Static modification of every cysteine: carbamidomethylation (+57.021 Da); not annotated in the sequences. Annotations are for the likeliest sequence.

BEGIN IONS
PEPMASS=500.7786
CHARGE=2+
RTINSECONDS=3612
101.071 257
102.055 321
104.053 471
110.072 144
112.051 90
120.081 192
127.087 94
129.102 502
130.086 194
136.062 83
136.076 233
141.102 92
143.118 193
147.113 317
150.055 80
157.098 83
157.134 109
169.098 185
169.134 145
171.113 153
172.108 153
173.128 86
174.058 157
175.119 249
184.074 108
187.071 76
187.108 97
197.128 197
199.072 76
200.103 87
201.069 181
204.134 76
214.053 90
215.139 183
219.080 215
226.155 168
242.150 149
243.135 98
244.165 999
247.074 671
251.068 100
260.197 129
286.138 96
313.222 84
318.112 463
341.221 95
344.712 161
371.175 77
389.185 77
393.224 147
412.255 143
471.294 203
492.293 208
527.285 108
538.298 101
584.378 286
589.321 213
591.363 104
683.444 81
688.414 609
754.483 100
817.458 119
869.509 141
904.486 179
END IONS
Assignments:
m/z 147.113: y1 +K
m/z 244.165: y2 +P
m/z 471.294: y5 +GAV
m/z 584.378: y6 +I
m/z 683.444: y7 +V
m/z 754.483: y8 +A
m/z 869.509: y9 +D
m/z 247.074: b2 +MD
m/z 318.112: b3 +A
m/z 129.102: y1-H2O
m/z 130.086: y1-NH3
m/z 226.155: y2-H2O
m/z 219.080: a2
m/z 242.150: int IGA
m/z 286.138: int DAV
m/z 341.221: int AVIG
m/z 104.053: imm. M
Potential peptides:
1. MDAVIGAVPK (prob. 99%)
Calculated monoisotopic mass: 999.5423 Da
Mass error: +0.3 ppm
Explained intensity: 43%
Bond coverage: 7 of 9
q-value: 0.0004
Taxon: Chlorella vulgaris
Precursor neutral mass: 999.543 Da
Residues the ladder does not order: G6-V8

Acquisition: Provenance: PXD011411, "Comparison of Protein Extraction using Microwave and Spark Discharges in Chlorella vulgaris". The sample originates from Chlorella vulgaris. Conditions of this sample: material: whole cells; treatment: spark discharge; extract: pellet; time: directly processed. The protease here was trypsin. Run on Q Exactive, fragmented with HCD.